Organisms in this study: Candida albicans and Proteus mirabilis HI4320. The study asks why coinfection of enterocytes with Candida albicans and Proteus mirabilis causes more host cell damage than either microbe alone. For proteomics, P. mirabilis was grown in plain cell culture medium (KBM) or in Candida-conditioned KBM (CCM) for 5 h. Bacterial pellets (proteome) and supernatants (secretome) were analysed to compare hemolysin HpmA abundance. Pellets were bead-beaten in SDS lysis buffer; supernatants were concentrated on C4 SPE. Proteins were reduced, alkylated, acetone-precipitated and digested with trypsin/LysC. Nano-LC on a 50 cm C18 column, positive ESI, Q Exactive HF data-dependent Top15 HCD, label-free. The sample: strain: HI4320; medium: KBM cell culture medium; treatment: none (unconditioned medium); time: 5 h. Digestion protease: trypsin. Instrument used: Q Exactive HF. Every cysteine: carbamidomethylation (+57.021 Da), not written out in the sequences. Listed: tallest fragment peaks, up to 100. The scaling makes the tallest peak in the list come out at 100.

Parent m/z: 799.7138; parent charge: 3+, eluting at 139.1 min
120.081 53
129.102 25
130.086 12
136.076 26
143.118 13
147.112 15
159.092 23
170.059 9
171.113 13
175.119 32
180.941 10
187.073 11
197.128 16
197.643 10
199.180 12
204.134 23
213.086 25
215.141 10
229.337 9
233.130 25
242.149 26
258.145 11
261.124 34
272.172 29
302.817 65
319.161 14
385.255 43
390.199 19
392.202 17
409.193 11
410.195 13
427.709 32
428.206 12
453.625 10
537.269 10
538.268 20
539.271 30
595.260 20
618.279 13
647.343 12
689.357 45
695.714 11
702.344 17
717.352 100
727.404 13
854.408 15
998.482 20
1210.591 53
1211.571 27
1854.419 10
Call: RDTGTSVHFWPDSTYFDIPR (prob. 90%)
Mods: none; Elemental formula: C109H153N29O33; Intensity explained: 44%; Bond coverage: 9 of 19; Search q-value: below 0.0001; From protein: DNA topoisomerase 4 subunit B (parE, B4F2J3); Residues: 160-179; Order taken from the database: R1-S6, F9-W10, P11-D12, S13-Y15, F16-D17
Fragment matches: F immonium at 120.081, Y immonium at 136.076, W immonium at 159.092, y1 at 175.119, y2 at 272.172, y3 at 385.255, b8^2 at 427.709, b6 at 618.279, y5 at 647.343, a7 at 689.357, b7 at 717.352, b8 at 854.408, y8 at 998.482, y10 at 1210.591